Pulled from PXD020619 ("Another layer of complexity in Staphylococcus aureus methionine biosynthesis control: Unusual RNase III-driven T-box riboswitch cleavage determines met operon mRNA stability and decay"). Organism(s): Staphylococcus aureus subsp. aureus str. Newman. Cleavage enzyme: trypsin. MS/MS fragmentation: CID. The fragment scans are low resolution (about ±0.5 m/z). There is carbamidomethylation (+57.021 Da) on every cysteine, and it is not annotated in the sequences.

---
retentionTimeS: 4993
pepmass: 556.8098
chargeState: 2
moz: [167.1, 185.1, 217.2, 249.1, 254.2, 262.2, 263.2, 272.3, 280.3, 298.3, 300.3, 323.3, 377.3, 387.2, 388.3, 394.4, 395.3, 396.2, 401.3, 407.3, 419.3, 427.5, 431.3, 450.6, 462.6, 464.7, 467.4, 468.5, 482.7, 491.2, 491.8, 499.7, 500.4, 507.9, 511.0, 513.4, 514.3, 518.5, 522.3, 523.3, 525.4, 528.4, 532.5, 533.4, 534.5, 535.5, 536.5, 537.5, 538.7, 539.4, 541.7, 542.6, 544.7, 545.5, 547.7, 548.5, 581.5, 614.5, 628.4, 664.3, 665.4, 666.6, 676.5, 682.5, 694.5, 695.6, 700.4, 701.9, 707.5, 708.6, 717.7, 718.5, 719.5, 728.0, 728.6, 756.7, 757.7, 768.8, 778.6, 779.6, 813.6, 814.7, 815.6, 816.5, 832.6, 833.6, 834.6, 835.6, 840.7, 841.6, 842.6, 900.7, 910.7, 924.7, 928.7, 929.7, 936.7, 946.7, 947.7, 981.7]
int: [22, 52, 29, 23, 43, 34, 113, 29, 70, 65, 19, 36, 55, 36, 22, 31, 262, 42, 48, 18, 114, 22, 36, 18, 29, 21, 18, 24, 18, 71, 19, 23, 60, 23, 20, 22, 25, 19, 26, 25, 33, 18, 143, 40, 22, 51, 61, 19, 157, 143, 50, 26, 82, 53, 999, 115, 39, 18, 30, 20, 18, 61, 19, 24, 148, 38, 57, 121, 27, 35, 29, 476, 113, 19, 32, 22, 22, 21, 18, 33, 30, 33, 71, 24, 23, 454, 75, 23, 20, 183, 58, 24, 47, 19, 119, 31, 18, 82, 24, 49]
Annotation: 272.3 (y2), 419.3 (y3), 532.5 (y4), 718.5 (y5), 833.6 (y6), 280.3 (b2), 395.3 (b3), 581.5 (b4), 694.5 (b5), 841.6 (b6), 928.7 (b7), 401.3 (y3-18), 981.7 (y7-18), 263.2 (b2-17), 377.3 (b3-18), 676.5 (b5-18), 910.7 (b7-18), 666.6 (a5), 813.6 (a6), 547.7 (precursor-18^2), 396.2 (b3 M+1), 533.4 (y4 M+1), 695.6 (b5 M+1), 719.5 (y5 M+1), 834.6 (y6 M+1), 842.6 (b6 M+1), 929.7 (b7 M+1)
Proposed peptide: LR(+10)DWLFSR(+10)
Confidence: firm
Next best: nothing close
Calculated monoisotopic mass: 1111.6042 Da
Precursor mass error: +0.8 ppm
Intensity explained: 59%
Bonds covered: 6 of 7
Protein's organism: Staphylococcus aureus